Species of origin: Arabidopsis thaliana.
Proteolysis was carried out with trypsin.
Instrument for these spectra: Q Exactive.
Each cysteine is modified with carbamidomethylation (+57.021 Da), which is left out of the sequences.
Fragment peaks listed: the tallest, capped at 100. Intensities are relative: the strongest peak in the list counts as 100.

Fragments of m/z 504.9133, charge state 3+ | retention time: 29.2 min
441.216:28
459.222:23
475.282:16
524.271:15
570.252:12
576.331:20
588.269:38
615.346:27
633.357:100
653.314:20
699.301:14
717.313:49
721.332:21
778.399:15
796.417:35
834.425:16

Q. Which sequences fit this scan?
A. M(+15.99)PTLEEYGTNLTK
Certainty: very strong, 99%

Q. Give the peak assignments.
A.
ion	m/z
y6	633.357
b6	717.313
b5	588.269
y7	796.417
b4-H2O	441.216
y6-H2O	615.346
b4	459.222
y5	576.331
b6-CH4SO	653.314
y4	475.282
b5-CH4SO	524.271
y7-H2O	778.399
b6-H2O	699.301
b5-H2O	570.252

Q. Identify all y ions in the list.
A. y4, y5, y6 and y7.

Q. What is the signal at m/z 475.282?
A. The m/z 475.282 peak is y4, meaning the last 4 residues (NLTK), charge 1+.

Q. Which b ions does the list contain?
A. b4, b5 and b6.